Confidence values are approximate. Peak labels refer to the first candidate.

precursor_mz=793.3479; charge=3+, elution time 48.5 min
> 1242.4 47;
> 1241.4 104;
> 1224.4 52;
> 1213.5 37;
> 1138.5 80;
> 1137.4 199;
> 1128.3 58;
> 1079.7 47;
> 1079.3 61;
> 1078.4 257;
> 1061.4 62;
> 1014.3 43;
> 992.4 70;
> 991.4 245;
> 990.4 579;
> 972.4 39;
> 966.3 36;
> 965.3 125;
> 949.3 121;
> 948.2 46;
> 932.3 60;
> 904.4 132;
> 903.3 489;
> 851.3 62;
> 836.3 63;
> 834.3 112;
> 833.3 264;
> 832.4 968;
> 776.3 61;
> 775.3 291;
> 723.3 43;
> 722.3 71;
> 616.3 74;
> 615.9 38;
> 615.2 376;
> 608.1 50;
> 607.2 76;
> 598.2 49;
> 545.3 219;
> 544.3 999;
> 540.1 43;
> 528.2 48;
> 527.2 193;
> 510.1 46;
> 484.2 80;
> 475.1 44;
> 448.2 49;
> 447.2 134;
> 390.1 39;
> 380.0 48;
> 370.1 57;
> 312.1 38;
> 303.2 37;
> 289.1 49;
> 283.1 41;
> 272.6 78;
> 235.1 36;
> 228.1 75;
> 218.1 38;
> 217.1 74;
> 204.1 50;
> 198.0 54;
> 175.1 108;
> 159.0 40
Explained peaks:
* 175.1 = y1
* 228.1 = b2
* 272.6 = y5^2
* 303.2 = y2
* 390.1 = y3
* 447.2 = y4
* 448.2 = y4 isotope
* 484.2 = b4-H2O
* 527.2 = y5-NH3
* 528.2 = y5-NH3 isotope
* 544.3 = y5
* 545.3 = y5 isotope
* 598.2 = y6-NH3
* 615.2 = y6
* 775.3 = y7
* 776.3 = y7 isotope
* 832.4 = y8
* 833.3 = y8 isotope
* 903.3 = y9
* 904.4 = y9 isotope
* 949.3 = b7
* 972.4 = y10-H2O
* 990.4 = y10
* 991.4 = y10 isotope
* 1061.4 = b8-NH3
* 1078.4 = b8
* 1079.3 = b8 isotope
* 1137.4 = y11
* 1138.5 = y11 isotope
* 1213.5 = a9
* 1224.4 = b9-NH3
* 1241.4 = b9
* 1242.4 = b9 isotope
Top hit: INNC(+57.02)K(+57.02)FDEYFSAGC(+57.02)APGSQR
Confidence: about even, 50%
Competing matches: INNC(+57.02)KFD(+57.02)EYFSAGC(+57.02)APGSQR, less likely, 10%; (+57.02)-INNC(+57.02)KFDEYFSAGC(+57.02)APGSQR, less likely, 10%
The doubt is over which residue is modified.

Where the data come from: Protein digestion was performed with trypsin. Fragmentation: HCD. Expect fragment mass errors of up to 0.5 m/z.